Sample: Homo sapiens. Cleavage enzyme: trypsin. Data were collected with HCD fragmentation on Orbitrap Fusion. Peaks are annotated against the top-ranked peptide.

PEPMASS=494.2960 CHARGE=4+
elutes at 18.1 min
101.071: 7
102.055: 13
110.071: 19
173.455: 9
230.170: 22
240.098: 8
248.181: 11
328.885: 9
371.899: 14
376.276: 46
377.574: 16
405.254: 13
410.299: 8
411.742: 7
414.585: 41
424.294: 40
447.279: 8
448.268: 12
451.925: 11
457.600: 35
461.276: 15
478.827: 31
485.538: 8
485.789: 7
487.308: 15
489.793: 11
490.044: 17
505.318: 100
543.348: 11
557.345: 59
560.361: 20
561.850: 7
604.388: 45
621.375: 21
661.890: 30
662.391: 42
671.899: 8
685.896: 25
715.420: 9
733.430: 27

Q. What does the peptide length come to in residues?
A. The peptide is 10 residues long.

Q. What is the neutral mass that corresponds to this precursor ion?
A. Evaluating 4 × (m/z − 1.00728) gives 1973.155 Da.

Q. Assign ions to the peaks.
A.
| m/z | ion |
|---|---|
| 101.071 | imm Q |
| 102.055 | imm E |
| 110.071 | imm H |
| 230.170 | tag ion |
| 328.885 | b4+++ |
| 371.899 | b5+++ |
| 376.276 | y1 |
| 414.585 | b6+++ |
| 424.294 | b3++ |
| 457.600 | b7+++ |
| 487.308 | y2-H2O |
| 489.793 | precursor-H2O++++ |
| 490.044 | precursor-NH3++++ |
| 505.318 | y2 |
| 557.345 | b5++ |
| 604.388 | y3 |
| 621.375 | b6++ |
| 685.896 | b7++ |
| 715.420 | y4-H2O |
| 733.430 | y4 |

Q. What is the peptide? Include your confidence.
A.
  (tmt)-K(tmt)LFHEQEVEK(tmt) [confident]

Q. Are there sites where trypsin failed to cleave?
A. 1, after K1.